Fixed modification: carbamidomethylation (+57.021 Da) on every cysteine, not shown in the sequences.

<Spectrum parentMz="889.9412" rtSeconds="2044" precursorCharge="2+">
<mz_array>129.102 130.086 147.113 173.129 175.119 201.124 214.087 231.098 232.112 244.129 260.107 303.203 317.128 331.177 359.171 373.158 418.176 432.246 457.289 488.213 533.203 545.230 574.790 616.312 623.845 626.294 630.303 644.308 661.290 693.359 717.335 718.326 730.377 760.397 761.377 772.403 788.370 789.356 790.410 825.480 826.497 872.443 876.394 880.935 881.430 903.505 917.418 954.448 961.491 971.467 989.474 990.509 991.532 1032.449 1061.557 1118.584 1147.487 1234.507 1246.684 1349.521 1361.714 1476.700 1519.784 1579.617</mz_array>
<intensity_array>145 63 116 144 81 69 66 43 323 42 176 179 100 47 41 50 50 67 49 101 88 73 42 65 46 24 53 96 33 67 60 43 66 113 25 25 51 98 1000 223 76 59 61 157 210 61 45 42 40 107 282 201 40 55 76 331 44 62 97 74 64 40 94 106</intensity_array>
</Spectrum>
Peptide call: CVGTDKGASIPGGFEGVK
Confidence: near certain, 99%
Other candidates: none in contention
Modifications: only the fixed ones
Bond coverage: 13 of 17
Protein: Amino acid ABC transporter (FRAAL3532, Q0RJY5)
Species: Frankia alni
Matched peaks:
- y8, 790.410
- y12, 1118.584
- a2, 232.112
- b10, 989.474
- prec-NH3²⁺, 881.430
- y3, 303.203
- b2, 260.107
- prec-H2O²⁺, 880.935
- y1-H2O, 129.102
- internal-SI-CO, 173.129
- y1, 147.113
- y16²⁺, 760.397
- b10-H2O, 971.467
- internal-PGGFE, 488.213
- b3, 317.128
- b8, 789.356
- y13, 1246.684
- y16, 1519.784
- b5, 533.203
- y11, 1061.557
- internal-SI, 201.124
- y4, 432.246
- y7, 693.359
- y14, 1361.714
- y1-NH3, 130.086
- y9, 903.505
- b9, 876.394
- b4, 418.176
- y13²⁺, 623.845
- b7, 718.326
- internal-DK, 244.129
- internal-PGGF, 359.171
- b15, 1476.700
- b6, 661.290
- y8-H2O, 772.403

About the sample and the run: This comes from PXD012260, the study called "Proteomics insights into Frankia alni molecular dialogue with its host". The sample originates from Frankia alni ACN14a. Conditions of this sample: strain: ACN14a. The sample was digested using trypsin. Spectrometer: Q Exactive.